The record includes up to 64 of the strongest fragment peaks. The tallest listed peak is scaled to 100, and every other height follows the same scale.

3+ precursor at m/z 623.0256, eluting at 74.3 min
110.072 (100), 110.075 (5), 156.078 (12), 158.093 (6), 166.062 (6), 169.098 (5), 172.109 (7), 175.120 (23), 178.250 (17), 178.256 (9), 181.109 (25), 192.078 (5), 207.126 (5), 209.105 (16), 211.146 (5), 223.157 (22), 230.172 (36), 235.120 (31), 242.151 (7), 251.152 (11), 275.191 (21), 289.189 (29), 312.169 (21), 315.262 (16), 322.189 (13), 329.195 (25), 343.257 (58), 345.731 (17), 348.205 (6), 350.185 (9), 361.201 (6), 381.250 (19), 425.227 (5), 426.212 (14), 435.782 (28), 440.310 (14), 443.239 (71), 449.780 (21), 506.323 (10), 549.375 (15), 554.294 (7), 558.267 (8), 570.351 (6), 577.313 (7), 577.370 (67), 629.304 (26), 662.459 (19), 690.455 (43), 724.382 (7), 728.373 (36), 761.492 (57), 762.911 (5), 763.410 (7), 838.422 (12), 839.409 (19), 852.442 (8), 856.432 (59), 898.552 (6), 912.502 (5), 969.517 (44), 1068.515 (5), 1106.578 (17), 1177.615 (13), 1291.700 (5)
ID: (+229.16)-LPHIAHIQVADNPGR
Probability: 99%
Other possibilities: -
Modifications: a TMT 6/10/11-plex tag on the N-terminus
Elemental formula: C80[13C]4H136N25[15N]O22
Calculated mass: 1866.0427 Da
Backbone bonds with an ion: 13 of 14
Source protein: Hydroxypyruvate isomerase (Dhaf_1174, B8G117)
Organism: Desulfitobacterium hafniense
Neutral mass: 1866.055 Da
Residues whose order the peaks leave open: P13-G14
Peak labels:
110.072 100 H immonium
110.075 5 n/a
156.078 12 n/a
158.093 6 y1-NH3
166.062 6 n/a
169.098 5 n/a
172.109 7 n/a
175.120 23 y1
178.250 17 n/a
178.256 9 n/a
181.109 25 int AH-CO
192.078 5 n/a
207.126 5 int PH-CO
209.105 16 int AH
211.146 5 n/a
223.157 22 int HI-CO
230.172 36 tag ion
235.120 31 int PH
242.151 7 int IQ
251.152 11 int HI
275.191 21 n/a
289.189 29 b3++
312.169 21 y3-NH3
315.262 16 a1
322.189 13 int HIA
329.195 25 y3
343.257 58 b1
345.731 17 b4++
348.205 6 int PHI
350.185 9 n/a
361.201 6 n/a
381.250 19 b5++
425.227 5 y4-H2O
426.212 14 y4-NH3
435.782 28 n/a
440.310 14 b2
443.239 71 y4
449.780 21 b6++
506.323 10 b7++
549.375 15 a3
554.294 7 n/a
558.267 8 y5
570.351 6 b8++
577.313 7 n/a
577.370 67 b3
629.304 26 y6
662.459 19 a4
690.455 43 b4
724.382 7 n/a
728.373 36 y7
761.492 57 b5
762.911 5 y14++
763.410 7 y14++ isotope
838.422 12 y8-H2O
839.409 19 y8-NH3
852.442 8 n/a
856.432 59 y8
898.552 6 b6
912.502 5 n/a
969.517 44 y9
1068.515 5 n/a
1106.578 17 y10
1177.615 13 y11
1291.700 5 n/a

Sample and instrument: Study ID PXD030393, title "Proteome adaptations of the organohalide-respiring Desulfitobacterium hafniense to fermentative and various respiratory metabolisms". Sample source (organism): Desulfitobacterium hafniense DCB-2. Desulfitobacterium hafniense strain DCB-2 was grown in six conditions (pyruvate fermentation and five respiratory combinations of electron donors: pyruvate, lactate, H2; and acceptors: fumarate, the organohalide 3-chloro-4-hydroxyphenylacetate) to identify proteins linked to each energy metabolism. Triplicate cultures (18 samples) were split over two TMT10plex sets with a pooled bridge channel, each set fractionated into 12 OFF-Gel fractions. Sample details: strain: DCB-2; material: cells; extract: OFF-Gel peptide fraction; fraction: 10. Proteolysis: trypsin. Peptides were fragmented with HCD and the spectra were recorded on Orbitrap Fusion Lumos.